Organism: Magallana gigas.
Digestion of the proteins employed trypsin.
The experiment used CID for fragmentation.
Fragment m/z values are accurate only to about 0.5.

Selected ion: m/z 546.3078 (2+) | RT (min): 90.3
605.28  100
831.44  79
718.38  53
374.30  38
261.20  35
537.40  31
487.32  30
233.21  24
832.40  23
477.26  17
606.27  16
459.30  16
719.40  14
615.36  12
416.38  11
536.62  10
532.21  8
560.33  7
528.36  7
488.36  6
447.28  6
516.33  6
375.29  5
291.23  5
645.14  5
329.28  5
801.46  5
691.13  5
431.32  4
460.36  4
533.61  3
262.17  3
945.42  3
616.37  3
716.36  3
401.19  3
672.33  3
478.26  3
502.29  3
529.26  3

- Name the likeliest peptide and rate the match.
  FLLLGAGESGK, probability 0.99

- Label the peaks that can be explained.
  233.21: a(2), 261.20: b(2), 291.23: y(3), 374.30: b(3), 375.29: b(3) 13C, 416.38: y(9)++, 459.30: a(4), 477.26: y(5), 478.26: y(5) 13C, 487.32: b(4), 488.36: b(4) 13C, 516.33: a(5), 537.40: precursor-H2O++, 605.28: y(7), 606.27: y(7) 13C, 615.36: b(6), 616.37: b(6) 13C, 672.33: b(7), 718.38: y(8), 719.40: y(8) 13C, 801.46: b(8), 831.44: y(9), 832.40: y(9) 13C, 945.42: b(10)

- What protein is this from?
  Guanine nucleotide-binding protein G(i) subunit alpha (A0A8W8LPX9), residues 39 to 49.